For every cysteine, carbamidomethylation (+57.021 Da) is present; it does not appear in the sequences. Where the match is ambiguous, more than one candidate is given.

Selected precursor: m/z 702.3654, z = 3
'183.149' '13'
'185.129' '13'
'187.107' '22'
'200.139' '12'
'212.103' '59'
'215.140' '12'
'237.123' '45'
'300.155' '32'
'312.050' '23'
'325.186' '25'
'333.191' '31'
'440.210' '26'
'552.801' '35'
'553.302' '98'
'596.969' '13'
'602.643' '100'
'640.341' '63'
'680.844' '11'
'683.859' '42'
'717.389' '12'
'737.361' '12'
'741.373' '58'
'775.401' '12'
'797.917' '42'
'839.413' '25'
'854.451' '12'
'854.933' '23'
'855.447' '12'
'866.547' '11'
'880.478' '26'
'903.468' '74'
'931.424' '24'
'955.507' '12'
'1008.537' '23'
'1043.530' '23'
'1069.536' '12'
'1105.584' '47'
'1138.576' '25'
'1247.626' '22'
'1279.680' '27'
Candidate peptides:
* LGEPNIDSPLNTHAAELWK - 99%
Calculated mass: 2104.0589 Da; Share of listed intensity explained: 50%; Backbone bonds with an ion: 11 of 18; Protein: Ubiquitin-conjugating enzyme E2 C (UBE2C, O00762); Residues: 139-157; Taxon: Homo sapiens; Neutral mass: 2104.074 Da; Order not shown by the fragments: L1-E3, P9-L10, A14-L17, W18-K19
Assignments:
'183.149' '13' <none>
'185.129' '13' <none>
'187.107' '22' <none>
'200.139' '12' <none>
'212.103' '59' <none>
'215.140' '12' <none>
'237.123' '45' <none>
'300.155' '32' <b3>
'312.050' '23' <none>
'325.186' '25' <int. PNI>
'333.191' '31' <y2>
'440.210' '26' <int. PNID>
'552.801' '35' <none>
'553.302' '98' <none>
'596.969' '13' <none>
'602.643' '100' <y16^3>
'640.341' '63' <y11^2>
'680.844' '11' <none>
'683.859' '42' <y12^2>
'717.389' '12' <y6>
'737.361' '12' <none>
'741.373' '58' <y13^2>
'775.401' '12' <none>
'797.917' '42' <y14^2>
'839.413' '25' <none>
'854.451' '12' <y7>
'854.933' '23' <y15^2>
'855.447' '12' <y7 13C>
'866.547' '11' <none>
'880.478' '26' <none>
'903.468' '74' <y16^2>
'931.424' '24' <none>
'955.507' '12' <y8>
'1008.537' '23' <none>
'1043.530' '23' <none>
'1069.536' '12' <y9>
'1105.584' '47' <none>
'1138.576' '25' <none>
'1247.626' '22' <none>
'1279.680' '27' <y11>

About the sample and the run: Sample: Homo sapiens. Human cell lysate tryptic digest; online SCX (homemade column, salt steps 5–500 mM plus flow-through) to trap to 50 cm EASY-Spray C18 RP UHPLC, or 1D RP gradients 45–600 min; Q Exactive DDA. MS/MS fragmentation: HCD.